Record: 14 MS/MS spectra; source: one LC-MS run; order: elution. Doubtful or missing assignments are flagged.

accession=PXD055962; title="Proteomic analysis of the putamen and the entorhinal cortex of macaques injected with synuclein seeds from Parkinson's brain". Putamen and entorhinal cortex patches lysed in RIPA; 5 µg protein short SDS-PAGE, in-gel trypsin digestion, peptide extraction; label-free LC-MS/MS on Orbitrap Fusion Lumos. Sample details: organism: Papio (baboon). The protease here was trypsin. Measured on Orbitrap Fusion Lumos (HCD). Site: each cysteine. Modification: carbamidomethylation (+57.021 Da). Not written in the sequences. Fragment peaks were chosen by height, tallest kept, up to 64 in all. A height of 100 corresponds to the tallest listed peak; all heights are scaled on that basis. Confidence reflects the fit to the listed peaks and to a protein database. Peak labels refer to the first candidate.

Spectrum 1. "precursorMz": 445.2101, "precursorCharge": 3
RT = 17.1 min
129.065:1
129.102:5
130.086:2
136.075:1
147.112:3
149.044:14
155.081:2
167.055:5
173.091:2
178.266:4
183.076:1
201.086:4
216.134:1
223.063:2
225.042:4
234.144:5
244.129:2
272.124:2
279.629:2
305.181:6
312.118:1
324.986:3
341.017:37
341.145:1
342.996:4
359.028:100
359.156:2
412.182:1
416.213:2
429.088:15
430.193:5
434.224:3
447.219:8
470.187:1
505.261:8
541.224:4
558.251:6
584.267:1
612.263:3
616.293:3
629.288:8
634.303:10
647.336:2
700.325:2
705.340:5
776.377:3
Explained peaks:
| m/z | ion |
|---|---|
| 147.112 | y1 |
| 234.144 | y2 |
| 305.181 | y3 |
| 434.224 | y4 |
| 505.261 | y5 |
| 634.303 | y6 |
| 705.340 | y7 |
| 776.377 | y8 |
| 244.129 | b2 |
| 359.156 | b3 |
| 430.193 | b4 |
| 558.251 | b5 |
| 279.629 | b5(2+) |
| 629.288 | b6 |
| 700.325 | b7 |
| 129.102 | y1-H2O |
| 130.086 | y1-NH3 |
| 416.213 | y4-H2O |
| 616.293 | y6-H2O |
| 341.145 | b3-H2O |
| 412.182 | b4-H2O |
| 541.224 | b5-NH3 |
| 612.263 | b6-NH3 |
| 216.134 | a2 |
| 272.124 | internal-AAE |
Putative IDs:
1) KDDAQAAEAEASK	99%
PTMs: none
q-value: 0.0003

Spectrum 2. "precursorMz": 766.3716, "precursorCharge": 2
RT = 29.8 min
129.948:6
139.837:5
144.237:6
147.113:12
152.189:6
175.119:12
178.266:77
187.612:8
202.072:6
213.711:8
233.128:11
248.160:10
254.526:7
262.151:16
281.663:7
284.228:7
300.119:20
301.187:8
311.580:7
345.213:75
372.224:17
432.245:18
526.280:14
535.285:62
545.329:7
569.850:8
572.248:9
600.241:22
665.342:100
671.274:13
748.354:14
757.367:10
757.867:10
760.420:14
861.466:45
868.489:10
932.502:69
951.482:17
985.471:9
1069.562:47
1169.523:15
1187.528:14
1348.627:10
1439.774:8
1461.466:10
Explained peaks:
| m/z | ion |
|---|---|
| 147.113 | y1 |
| 248.160 | y2 |
| 345.213 | y3 |
| 432.245 | y4 |
| 545.329 | y5 |
| 760.420 | y8 |
| 861.466 | y9 |
| 932.502 | y10 |
| 1069.562 | y11 |
| 535.285 | y11(2+) |
| 665.342 | y13(2+) |
| 300.119 | b3 |
| 600.241 | b5 |
| 671.274 | b6 |
| 1187.528 | b12 |
| 526.280 | y11-H2O(2+) |
| 1169.523 | b12-H2O |
| 572.248 | a5 |
| 757.367 | precursor-H2O(2+) |
| 757.867 | precursor-H2O(2+) 13C |
Putative IDs:
1) SDPYHATSGALSPTK	99%
PTMs: none
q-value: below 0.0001

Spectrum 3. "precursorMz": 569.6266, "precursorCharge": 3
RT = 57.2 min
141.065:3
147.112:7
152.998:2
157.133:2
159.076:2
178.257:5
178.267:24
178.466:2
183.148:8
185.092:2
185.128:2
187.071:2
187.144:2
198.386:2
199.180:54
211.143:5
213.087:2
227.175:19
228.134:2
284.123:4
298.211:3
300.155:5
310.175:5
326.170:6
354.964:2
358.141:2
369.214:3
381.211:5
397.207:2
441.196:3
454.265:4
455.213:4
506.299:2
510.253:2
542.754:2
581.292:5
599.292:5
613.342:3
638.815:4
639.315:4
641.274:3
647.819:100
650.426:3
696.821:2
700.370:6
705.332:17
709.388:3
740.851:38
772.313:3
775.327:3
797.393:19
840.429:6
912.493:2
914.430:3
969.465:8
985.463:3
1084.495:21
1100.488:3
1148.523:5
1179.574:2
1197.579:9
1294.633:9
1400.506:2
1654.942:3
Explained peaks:
| m/z | ion |
|---|---|
| 147.112 | y1 |
| 310.175 | y2 |
| 381.211 | y3 |
| 510.253 | y4 |
| 581.292 | y5 |
| 709.388 | y6 |
| 840.429 | y7 |
| 969.465 | y8 |
| 1084.495 | y9 |
| 542.754 | y9(2+) |
| 1197.579 | y10 |
| 599.292 | y10(2+) |
| 1294.633 | y11 |
| 647.819 | y11(2+) |
| 705.332 | y12(2+) |
| 740.851 | y13(2+) |
| 797.393 | y14(2+) |
| 227.175 | b2 |
| 298.211 | b3 |
| 1179.574 | y10-H2O |
| 638.815 | y11-H2O(2+) |
| 696.821 | y12-NH3(2+) |
| 199.180 | a2 |
| 157.133 | internal-LA-CO |
| 159.076 | internal-AD-CO |
| 183.148 | internal-PL-CO |
| 185.092 | internal-DP-CO |
| 185.128 | internal-LA |
| 187.071 | internal-AD |
| 211.143 | internal-PL |
| 213.087 | internal-DP |
| 284.123 | internal-ADP |
| 300.155 | internal-LAD |
| 326.170 | internal-DPL |
| 397.207 | internal-LADP |
| 441.196 | internal-DPLD |
| 455.213 | internal-PLDE |
| 639.315 | y11-H2O(2+) 13C |
Putative IDs:
1) ILADPLDEMKAEAYK	99%
PTMs: none
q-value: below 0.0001

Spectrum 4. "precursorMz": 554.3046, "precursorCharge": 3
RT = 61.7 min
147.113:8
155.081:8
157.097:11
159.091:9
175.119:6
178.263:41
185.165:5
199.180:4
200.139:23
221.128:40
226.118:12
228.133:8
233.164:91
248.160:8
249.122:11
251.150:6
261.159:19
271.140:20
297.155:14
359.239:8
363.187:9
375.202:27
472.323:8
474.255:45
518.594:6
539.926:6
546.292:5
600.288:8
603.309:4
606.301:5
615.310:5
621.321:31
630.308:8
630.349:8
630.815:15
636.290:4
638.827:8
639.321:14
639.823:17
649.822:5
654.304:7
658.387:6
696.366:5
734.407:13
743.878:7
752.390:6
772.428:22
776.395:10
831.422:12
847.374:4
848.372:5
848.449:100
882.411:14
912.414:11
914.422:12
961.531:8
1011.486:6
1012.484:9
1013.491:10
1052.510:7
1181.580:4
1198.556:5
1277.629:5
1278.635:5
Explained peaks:
| m/z | ion |
|---|---|
| 175.119 | y1 |
| 359.239 | y3 |
| 472.323 | y4 |
| 658.387 | y6 |
| 772.428 | y7 |
| 776.395 | b7 |
Putative IDs:
1) YKDAANLLNDALAIR	90%
PTMs: none
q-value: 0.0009
Further peaks fit a co-eluting peptide: FINLFPETK, 2+, precursor 554.80. Ions: y1 147.113, y2 248.160, b2 261.159, b3 375.202, y4 474.255, y5 621.321, y6 734.407, y7 848.449, y8 961.531

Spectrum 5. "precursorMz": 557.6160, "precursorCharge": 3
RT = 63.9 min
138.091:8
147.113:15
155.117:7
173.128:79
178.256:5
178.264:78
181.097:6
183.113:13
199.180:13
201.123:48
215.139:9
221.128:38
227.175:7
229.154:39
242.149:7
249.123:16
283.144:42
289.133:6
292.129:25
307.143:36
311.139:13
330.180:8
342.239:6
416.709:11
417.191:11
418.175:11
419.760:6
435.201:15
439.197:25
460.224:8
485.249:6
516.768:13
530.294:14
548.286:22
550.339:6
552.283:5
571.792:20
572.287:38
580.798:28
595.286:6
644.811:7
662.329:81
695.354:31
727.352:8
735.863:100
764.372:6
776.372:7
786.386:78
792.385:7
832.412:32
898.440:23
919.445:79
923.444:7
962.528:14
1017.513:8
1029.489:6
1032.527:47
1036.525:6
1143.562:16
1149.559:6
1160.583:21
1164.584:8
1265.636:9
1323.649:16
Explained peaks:
| m/z | ion |
|---|---|
| 147.113 | y1 |
| 307.143 | y2 |
| 435.201 | y3 |
| 548.286 | y4 |
| 695.354 | y5 |
| 832.412 | y6 |
| 416.709 | y6(2+) |
| 919.445 | y7 |
| 460.224 | y7(2+) |
| 1032.527 | y8 |
| 516.768 | y8(2+) |
| 1160.583 | y9 |
| 580.798 | y9(2+) |
| 1323.649 | y10 |
| 662.329 | y10(2+) |
| 735.863 | y11(2+) |
| 786.386 | y12(2+) |
| 201.123 | b2 |
| 289.133 | y2-H2O |
| 417.191 | y3-H2O |
| 418.175 | y3-NH3 |
| 1143.562 | y9-NH3 |
| 571.792 | y9-H2O(2+) |
| 572.287 | y9-NH3(2+) |
| 727.352 | y11-NH3(2+) |
| 183.113 | b2-H2O |
| 330.180 | b3-H2O |
| 173.128 | a2 |
| 221.128 | internal-TF-CO |
| 242.149 | internal-QL |
| 249.123 | internal-TF |
| 283.144 | internal-FY-CO |
| 292.129 | internal-YQ |
| 311.139 | internal-FY |
| 439.197 | internal-FYQ |
| 485.249 | internal-LSHF |
| 552.283 | internal-FYQL |
Putative IDs:
1) VTFYQLSHFLQCK	99%
PTMs: only the fixed ones
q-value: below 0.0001

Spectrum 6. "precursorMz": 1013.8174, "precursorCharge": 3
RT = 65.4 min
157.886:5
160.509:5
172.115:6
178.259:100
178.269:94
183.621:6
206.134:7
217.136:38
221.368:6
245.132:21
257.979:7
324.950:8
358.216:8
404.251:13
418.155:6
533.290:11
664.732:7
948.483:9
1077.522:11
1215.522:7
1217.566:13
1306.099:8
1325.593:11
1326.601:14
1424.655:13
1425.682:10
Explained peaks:
| m/z | ion |
|---|---|
| 404.251 | y4 |
| 533.290 | y5 |
| 948.483 | y8 |
| 1077.522 | y9 |
| 1325.593 | y11 |
| 1424.655 | y12 |
| 1306.099 | y22(2+) |
| 245.132 | b2 |
| 358.216 | b3 |
| 217.136 | a2 |
| 1326.601 | y11 13C |
Putative IDs:
1) MLLADQGQSWKEEVVTM(+15.99)ETWQEGSLK	90%
PTMs: oxidation on M17
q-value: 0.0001

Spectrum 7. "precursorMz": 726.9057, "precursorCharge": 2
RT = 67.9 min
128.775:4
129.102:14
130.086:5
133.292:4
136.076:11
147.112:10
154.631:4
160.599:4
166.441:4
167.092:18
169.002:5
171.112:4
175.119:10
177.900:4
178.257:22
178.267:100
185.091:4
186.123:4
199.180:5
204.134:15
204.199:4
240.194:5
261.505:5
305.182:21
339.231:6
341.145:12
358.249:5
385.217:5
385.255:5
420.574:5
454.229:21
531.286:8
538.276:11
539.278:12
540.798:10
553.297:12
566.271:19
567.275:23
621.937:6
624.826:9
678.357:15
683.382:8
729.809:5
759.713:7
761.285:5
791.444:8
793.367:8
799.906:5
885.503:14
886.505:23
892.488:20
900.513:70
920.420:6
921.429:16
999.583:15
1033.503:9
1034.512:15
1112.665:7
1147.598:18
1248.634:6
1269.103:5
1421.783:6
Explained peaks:
| m/z | ion |
|---|---|
| 175.119 | y1 |
| 900.513 | y8 |
| 999.583 | y9 |
| 1112.665 | y10 |
| 341.145 | b3 |
| 454.229 | b4 |
| 553.297 | b5 |
| 185.091 | a2 |
Putative IDs:
1) DPQLVPTIIETAR	90%
PTMs: none
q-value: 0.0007
Further peaks fit a co-eluting peptide: EDDSLTIFGVAER, 2+, precursor 726.35. Ions: y5 531.286, y6 678.357, y7 791.444, y8 892.488

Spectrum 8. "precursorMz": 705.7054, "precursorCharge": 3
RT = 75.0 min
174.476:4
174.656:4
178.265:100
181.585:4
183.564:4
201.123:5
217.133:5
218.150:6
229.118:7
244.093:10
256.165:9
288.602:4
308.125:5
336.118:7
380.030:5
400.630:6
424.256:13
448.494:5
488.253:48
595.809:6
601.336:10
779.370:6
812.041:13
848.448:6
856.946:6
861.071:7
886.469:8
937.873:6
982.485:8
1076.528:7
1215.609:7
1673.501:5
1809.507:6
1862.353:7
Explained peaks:
| m/z | ion |
|---|---|
| 488.253 | y4 |
| 601.336 | y5 |
| 856.946 | y16(2+) |
| 256.165 | b3 |
| 886.469 | b9 |
| 424.256 | y4-CH4SO |
Putative IDs:
1) AAIFPGDTILETGEVIPPM(+15.99)K	90%
PTMs: oxidation on M19
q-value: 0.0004

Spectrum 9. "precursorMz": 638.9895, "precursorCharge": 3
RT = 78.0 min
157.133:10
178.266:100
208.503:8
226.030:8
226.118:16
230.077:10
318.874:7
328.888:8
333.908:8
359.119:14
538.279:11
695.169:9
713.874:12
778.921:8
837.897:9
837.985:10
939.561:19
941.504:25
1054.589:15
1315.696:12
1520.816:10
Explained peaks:
| m/z | ion |
|---|---|
| 941.504 | y8 |
| 1054.589 | y9 |
| 1315.696 | y11 |
| 778.921 | y13(2+) |
| 230.077 | b2 |
| 359.119 | b3 |
| 713.874 | y12-NH3(2+) |
Putative IDs:
1) NDEIQNFIDTLNHTLK	90%
PTMs: none
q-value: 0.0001

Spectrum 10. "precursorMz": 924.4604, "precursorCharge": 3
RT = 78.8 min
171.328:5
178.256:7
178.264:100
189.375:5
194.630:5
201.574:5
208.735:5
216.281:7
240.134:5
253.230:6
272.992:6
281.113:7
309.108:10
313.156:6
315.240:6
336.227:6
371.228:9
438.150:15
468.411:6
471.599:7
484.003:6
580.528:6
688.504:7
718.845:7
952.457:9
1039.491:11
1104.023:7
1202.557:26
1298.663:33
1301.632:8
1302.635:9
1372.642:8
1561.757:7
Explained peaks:
| m/z | ion |
|---|---|
| 952.457 | y8 |
| 1039.491 | y9 |
| 1202.557 | y10 |
| 1301.632 | y11 |
| 371.228 | b3 |
| 1298.663 | b11 |
| 240.134 | b2-H2O |
| 1302.635 | y11 13C |
Putative IDs:
1) EKIPLQMEELSTAVYSDDDLFLSK	90%
PTMs: none
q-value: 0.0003

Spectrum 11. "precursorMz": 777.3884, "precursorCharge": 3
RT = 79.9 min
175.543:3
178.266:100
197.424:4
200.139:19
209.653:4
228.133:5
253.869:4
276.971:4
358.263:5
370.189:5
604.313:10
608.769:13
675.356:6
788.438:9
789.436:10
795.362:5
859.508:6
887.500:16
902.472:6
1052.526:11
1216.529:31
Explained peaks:
| m/z | ion |
|---|---|
| 1216.529 | y10 |
| 608.769 | y10(2+) |
| 228.133 | b2 |
| 902.472 | b8 |
| 200.139 | a2 |
| 604.313 | internal-PPYFV |
Putative IDs:
1) NIPPYFVALVPQDEELDDQK	60%

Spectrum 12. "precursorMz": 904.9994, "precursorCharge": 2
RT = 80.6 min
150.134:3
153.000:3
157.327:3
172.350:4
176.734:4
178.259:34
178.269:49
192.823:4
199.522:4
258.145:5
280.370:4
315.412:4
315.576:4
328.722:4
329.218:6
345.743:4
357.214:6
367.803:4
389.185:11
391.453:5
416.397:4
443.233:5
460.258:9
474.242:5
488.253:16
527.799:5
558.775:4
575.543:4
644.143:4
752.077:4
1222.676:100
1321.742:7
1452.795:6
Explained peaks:
| m/z | ion |
|---|---|
| 527.799 | y9(2+) |
| 1222.676 | y11 |
| 1452.795 | y13 |
| 357.214 | b4 |
| 488.253 | b5 |
| 1321.742 | b13 |
| 329.218 | a4 |
| 460.258 | a5 |
| 258.145 | internal-SGI |
| 389.185 | internal-SGIM |
Putative IDs:
1) VSGIMVPAPIQDLEALR	90%
PTMs: none
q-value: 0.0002

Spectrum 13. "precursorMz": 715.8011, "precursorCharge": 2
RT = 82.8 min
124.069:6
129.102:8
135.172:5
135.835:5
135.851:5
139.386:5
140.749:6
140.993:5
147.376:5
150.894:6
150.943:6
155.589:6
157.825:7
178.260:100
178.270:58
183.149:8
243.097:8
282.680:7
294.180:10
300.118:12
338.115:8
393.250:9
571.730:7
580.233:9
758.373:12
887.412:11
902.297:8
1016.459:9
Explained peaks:
| m/z | ion |
|---|---|
| 294.180 | y2 |
| 393.250 | y3 |
| 129.102 | y1-H2O |
Putative IDs:
1) CECSQCGRVFK	60%

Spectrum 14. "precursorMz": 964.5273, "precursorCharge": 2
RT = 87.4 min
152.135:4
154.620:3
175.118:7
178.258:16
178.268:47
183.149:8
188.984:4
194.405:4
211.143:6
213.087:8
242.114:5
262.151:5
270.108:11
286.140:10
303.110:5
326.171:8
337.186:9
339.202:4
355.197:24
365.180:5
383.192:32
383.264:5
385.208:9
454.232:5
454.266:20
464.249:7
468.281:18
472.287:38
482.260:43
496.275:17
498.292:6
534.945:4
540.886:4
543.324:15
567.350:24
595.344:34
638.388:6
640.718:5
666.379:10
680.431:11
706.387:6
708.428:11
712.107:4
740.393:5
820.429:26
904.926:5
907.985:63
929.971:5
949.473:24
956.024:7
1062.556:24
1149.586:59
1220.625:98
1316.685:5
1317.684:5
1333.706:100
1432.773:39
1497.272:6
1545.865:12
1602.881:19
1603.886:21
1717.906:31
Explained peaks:
| m/z | ion |
|---|---|
| 175.118 | y1 |
| 262.151 | y2 |
| 472.287 | y4 |
| 543.324 | y5 |
| 706.387 | y6 |
| 820.429 | y7 |
| 949.473 | y8 |
| 1062.556 | y9 |
| 1149.586 | y10 |
| 1220.625 | y11 |
| 1333.706 | y12 |
| 1432.773 | y13 |
| 1545.865 | y14 |
| 1602.881 | y15 |
| 211.143 | b2 |
| 1316.685 | y12-NH3 |
| 365.180 | b4-NH3 |
| 183.149 | a2 |
| 383.264 | internal-GLVI |
| 1317.684 | y12-NH3 13C |
| 1603.886 | y15 13C |
Putative IDs:
1) LPNGLVIASLENYAPLSR as its M+1 isotope	90%
PTMs: none